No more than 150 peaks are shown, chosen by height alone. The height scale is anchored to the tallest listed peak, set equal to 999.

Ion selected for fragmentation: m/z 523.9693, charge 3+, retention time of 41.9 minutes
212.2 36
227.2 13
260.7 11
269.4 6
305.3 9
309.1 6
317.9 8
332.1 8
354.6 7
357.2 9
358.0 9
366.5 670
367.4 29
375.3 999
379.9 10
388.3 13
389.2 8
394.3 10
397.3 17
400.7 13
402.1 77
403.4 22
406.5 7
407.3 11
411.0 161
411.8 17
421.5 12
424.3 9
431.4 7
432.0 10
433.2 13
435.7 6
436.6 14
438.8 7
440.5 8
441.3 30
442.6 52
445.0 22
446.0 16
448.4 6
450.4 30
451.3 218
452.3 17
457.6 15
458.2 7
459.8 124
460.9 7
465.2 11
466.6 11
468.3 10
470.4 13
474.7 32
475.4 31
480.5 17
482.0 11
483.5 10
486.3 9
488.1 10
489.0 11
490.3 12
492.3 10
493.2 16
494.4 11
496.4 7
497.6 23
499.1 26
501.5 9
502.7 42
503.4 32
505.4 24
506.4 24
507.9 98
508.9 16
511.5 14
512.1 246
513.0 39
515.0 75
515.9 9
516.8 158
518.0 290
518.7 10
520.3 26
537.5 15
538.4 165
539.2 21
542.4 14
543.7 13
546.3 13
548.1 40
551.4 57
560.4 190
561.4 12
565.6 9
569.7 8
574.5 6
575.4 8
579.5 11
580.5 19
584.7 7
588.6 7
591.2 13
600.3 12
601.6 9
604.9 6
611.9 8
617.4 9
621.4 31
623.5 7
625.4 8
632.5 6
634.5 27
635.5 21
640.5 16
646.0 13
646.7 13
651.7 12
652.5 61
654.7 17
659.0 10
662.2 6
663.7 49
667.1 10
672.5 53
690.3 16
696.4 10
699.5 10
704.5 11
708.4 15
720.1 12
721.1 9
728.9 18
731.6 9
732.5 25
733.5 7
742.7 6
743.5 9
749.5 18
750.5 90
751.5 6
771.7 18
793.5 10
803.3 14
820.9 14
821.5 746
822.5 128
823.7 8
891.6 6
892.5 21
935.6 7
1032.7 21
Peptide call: ILGHVTEAPNSK(tmtpro) [almost certain, 99%]
Mods: a TMTpro tag on K12 | Calculated monoisotopic mass: 1568.8847 Da | Precursor mass error: +0.9 ppm | Explained intensity: 56% | Bond coverage: 7 of 11 | Stretches of unproven order: G3-T6
Peak labels:
375.3: y4^2
403.4: b4-18
411.0: y5^2
451.3: y1
452.3: y1 M+1
459.8: b9^2
475.4: y6^2
507.9: b10-18^2
516.8: b10^2 or y7-18^2
518.0: parent-18^3
538.4: y2
551.4: b11-18^2
560.4: b11^2
621.4: b6
634.5: y3-18
652.5: y3
672.5: y10^2
750.5: b7
751.5: b7 M+1
821.5: b8
822.5: b8 M+1

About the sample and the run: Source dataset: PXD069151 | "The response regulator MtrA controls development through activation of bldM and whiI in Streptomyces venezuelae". Derived from Streptomyces venezuelae. Conditions of this sample: strain: NRRL B-65442; material: mycelium from agar colonies; time: 5 days; mixed channels: wild type and mtrA deletion, each on MYM agar and R2YE agar; genome: NZ_CP018074.1. Digest: trypsin. The instrument was Orbitrap Eclipse, and the fragmentation method was CID. Fragment m/z values are accurate only to about 0.5.